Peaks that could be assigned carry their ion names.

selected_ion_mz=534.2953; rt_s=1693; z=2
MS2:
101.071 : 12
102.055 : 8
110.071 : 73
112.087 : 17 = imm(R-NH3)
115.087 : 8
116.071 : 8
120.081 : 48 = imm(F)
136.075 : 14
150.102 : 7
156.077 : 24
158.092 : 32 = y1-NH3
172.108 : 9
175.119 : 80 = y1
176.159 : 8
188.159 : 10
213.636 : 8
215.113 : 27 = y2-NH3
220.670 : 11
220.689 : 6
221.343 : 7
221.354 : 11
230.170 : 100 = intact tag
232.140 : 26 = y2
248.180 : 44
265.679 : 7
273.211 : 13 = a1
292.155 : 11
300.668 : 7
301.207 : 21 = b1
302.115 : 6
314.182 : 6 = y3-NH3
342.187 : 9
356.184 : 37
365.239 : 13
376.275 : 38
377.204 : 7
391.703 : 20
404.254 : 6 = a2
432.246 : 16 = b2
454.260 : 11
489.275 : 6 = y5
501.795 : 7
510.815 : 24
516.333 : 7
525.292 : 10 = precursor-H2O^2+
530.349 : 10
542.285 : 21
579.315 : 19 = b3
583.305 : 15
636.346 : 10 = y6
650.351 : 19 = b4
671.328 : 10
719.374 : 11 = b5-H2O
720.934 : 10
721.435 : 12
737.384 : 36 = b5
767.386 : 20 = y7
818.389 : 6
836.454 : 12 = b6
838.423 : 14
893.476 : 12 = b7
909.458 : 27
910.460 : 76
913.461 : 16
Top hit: (tmt)-AMFASVGR
Chance of being right: 0.99
Also possible: none close
Modifications: a TMT 6/10/11-plex tag on the N-terminus; Theoretical neutral mass: 1066.5796 Da; Precursor error: -3.4 ppm; Intensity explained: 44%; Cleavages seen: 7 of 7; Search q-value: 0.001; Observed mass: 1066.576 Da; Specificity: one end was not made by the enzyme

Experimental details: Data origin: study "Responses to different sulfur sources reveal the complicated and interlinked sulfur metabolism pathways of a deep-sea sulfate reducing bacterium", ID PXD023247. Species of origin: Oceanidesulfovibrio marinus. The sample: run type: fraction series; strain: CS1; material: cells. The digestion used trypsin. Instrument: Q Exactive Plus; fragmentation: HCD.